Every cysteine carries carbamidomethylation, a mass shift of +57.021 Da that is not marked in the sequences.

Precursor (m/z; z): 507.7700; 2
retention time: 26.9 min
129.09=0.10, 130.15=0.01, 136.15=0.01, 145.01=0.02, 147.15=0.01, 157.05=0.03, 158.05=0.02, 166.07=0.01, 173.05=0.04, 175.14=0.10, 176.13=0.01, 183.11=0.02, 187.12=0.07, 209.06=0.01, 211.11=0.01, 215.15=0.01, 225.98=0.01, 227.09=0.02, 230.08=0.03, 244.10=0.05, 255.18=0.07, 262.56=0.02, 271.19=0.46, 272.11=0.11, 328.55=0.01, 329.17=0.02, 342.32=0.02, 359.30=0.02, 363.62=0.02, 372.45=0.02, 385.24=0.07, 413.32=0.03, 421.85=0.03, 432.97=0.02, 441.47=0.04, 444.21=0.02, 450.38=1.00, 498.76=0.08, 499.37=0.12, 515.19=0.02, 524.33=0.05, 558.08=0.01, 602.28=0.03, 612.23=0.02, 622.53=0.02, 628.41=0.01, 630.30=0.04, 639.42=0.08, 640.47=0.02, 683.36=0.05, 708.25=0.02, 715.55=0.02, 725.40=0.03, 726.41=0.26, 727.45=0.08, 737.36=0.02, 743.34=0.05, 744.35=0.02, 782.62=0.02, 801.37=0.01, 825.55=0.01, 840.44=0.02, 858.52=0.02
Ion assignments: y8++ (450.38), y4++ (271.19), y6-NH3+ or b7-NH3+ (726.41), b3+ or y2+ (272.11), y1+ (175.14), parent-H2O++ (498.76), y5-NH3+ (639.42), y3+ (385.24), y2-NH3+ (255.18), a3+ (244.10), y4-NH3+ (524.33), b6+ (630.30), b2+ (173.05), y1-H2O+ (157.05), y7++ (421.85), a6+ (602.28), a2+ (145.01), y5-NH3+ isotope (640.47)
Likeliest peptide: DGVSDRLPR
Assignment confidence: secure, 99%
Not ruled out: none in contention
Modifications: none
Precursor mass error: +0.0 ppm
Bond coverage: 5 of 8
Protein: Threonine synthase (thrC, A0R220)
Measured neutral mass: 1013.525 Da
Residues whose order the peaks leave open: V3-D5, L7-P8

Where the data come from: In terms of species, the sample is from Mycolicibacterium smegmatis. Recorded for this sample: material: whole cells; medium: Middlebrook 7H9; time: mid-exponential phase (OD600 0.8); genotype: nagA deletion mutant. The sample was digested using trypsin. The instrument used was Orbitrap Fusion. Fragment masses are of low resolution, good to about 0.5 m/z.